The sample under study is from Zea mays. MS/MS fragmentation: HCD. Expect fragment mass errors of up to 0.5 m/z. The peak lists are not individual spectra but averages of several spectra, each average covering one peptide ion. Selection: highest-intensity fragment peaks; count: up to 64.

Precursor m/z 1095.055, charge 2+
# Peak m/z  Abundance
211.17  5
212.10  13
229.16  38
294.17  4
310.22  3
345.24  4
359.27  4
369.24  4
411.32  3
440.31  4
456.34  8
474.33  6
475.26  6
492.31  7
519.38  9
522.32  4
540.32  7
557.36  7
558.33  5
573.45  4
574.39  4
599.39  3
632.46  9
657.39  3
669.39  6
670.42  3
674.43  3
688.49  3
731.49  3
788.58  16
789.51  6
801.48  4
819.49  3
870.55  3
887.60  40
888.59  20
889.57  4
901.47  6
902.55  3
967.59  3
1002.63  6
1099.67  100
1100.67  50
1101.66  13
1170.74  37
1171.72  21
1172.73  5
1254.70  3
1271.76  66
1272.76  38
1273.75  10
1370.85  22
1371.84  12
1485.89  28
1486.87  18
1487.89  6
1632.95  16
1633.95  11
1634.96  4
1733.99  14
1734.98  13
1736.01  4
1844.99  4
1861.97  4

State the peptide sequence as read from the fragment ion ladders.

A precursor at m/z 1095.055 with charge 2+ means a neutral mass of 2188.095 Da.

y ladder from the C-terminus, baseline water + proton = 19.018:
y(n) 519.38: +500.36 = residues not identified by this step
y(n) 632.46: +113.08 = L/I
y(n) 731.49: +99.03 = V
y(n) 788.58: +57.09 = G
y(n) 887.60: +99.02 = V
y(n) 1099.67: +212.07 = a gap that fits D + P, or L/I + V (order open)
y(n) 1170.74: +71.07 = A
y(n) 1271.76: +101.02 = T
y(n) 1370.85: +99.09 = V
y(n) 1485.89: +115.04 = D
y(n) 1632.95: +147.06 = F
y(n) 1733.99: +101.04 = T
y(n) 1861.97: +127.98 = K/Q
What is left from the last y ion to MH+: 327.13 = residues not identified by this step

b ladder as read from the N-terminus, with a proton (1.007) as the base:
b2 229.16: +228.15 = a gap that fits D + L/I, or E + V, or M + P, or N + N (order open)
b4 456.34: +227.18 = a gap that fits A + R, or K/Q + V, or L/I + N (order open)
b5 557.36: +101.02 = T
b7 819.49: +262.13 = a gap that fits D + F, or D + M(+15.99), or M + M, or V + Y (order open)

From b 229.16, y 1861.97 and the neutral mass: 98.98 = V

Reading, N- to C-terminus: [228.15 Da]V(K/Q)TFDVTA[212.07 Da]VGVL[500.36 Da] (unresolved stretches are given as masses). Leu and Ile weigh the same, so both are written L.

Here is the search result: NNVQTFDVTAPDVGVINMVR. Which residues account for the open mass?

Gap 228.15 -> NN (228.086)
Gap 212.07 -> PD (212.080)
Gap 500.36 -> NMVR (500.253)
Whole peptide: calculated 2188.095 Da, measured 2188.095.

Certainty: 99%
Explained peaks:
519.38,y4
632.46,y5
731.49,y6
788.58,y7
887.60,y8
1099.67,y10
1170.74,y11
1271.76,y12
1370.85,y13
1485.89,y14
1632.95,y15
1733.99,y16
1861.97,y17
229.16,b2
456.34,b4
557.36,b5
819.49,b7
870.55,y8-NH3
1254.70,y12-NH3
1844.99,y17-NH3
211.17,b2-H2O
212.10,b2-NH3
310.22,b3-H2O
540.32,b5-NH3
801.48,b7-H2O
901.47,b8-NH3
789.51,y7 13C
888.59,y8 13C
902.55,b8-NH3 13C
1100.67,y10 13C
1171.72,y11 13C
1272.76,y12 13C
1371.84,y13 13C
1486.87,y14 13C
1633.95,y15 13C
1734.98,y16 13C